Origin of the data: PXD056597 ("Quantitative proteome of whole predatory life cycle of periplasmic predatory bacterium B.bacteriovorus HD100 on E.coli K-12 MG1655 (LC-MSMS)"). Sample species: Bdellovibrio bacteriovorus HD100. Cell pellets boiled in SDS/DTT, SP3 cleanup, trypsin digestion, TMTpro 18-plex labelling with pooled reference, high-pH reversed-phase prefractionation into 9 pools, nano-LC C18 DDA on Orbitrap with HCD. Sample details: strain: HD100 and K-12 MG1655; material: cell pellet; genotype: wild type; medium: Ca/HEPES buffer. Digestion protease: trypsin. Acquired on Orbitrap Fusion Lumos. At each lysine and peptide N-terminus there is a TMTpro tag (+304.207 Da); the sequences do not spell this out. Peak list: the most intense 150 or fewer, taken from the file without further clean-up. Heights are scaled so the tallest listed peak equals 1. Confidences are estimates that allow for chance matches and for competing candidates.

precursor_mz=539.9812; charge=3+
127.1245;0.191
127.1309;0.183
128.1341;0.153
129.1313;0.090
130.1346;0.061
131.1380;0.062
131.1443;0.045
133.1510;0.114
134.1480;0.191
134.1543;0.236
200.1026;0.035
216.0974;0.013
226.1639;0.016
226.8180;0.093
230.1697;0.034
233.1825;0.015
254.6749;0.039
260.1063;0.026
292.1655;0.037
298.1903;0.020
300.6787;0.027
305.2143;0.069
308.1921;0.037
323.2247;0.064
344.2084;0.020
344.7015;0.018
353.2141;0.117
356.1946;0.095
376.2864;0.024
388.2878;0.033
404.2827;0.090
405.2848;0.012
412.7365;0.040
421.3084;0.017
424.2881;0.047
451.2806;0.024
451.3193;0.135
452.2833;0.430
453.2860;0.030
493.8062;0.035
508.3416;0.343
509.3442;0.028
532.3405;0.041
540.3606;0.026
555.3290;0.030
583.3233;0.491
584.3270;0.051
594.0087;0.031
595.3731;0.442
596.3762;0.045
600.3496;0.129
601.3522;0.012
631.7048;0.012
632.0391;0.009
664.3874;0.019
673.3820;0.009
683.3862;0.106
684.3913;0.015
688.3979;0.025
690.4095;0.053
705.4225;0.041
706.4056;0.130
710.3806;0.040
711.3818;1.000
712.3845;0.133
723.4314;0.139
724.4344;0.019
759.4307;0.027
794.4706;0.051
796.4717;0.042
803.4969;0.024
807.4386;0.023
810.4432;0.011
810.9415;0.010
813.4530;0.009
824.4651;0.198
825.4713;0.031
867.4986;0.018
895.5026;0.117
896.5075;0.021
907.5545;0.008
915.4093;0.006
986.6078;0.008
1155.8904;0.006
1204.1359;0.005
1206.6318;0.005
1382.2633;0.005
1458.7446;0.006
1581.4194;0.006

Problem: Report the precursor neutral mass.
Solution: Evaluating 3 × (m/z − 1.00728) gives 1616.922 Da.

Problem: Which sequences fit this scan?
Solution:
1. FMQLAQSGK: 0.99

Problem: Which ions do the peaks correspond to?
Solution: tag reporter at 127.1245; tag reporter at 127.1309; tag reporter at 128.1341; tag reporter at 129.1313; tag reporter at 130.1346; tag reporter at 131.1380; tag reporter at 131.1443; tag reporter at 133.1510; tag reporter at 134.1480; tag reporter at 134.1543; internal AQ at 200.1026; internal QS at 216.0974; y1^2+ at 226.1639; y2^2+ at 254.6749; internal MQ at 260.1063; y3^2+ at 298.1903; intact tag at 305.2143; y4-H2O^2+ at 353.2141; a1 at 424.2881; y1 at 451.3193; b1 at 452.2833; b1 isotope at 453.2860; y2 at 508.3416; y2 isotope at 509.3442; a2 at 555.3290; b2 at 583.3233; b2 isotope at 584.3270; y3 at 595.3731; y3 isotope at 596.3762; a3 at 683.3862; a3 isotope at 684.3913; y4-H2O at 705.4225; y4-NH3 at 706.4056; b3 at 711.3818; b3 isotope at 712.3845; y4 at 723.4314; y4 isotope at 724.4344; y5 at 794.4706; a4 at 796.4717; b4-NH3 at 807.4386; b4 at 824.4651; b4 isotope at 825.4713; b5 at 895.5026; b5 isotope at 896.5075; y6 at 907.5545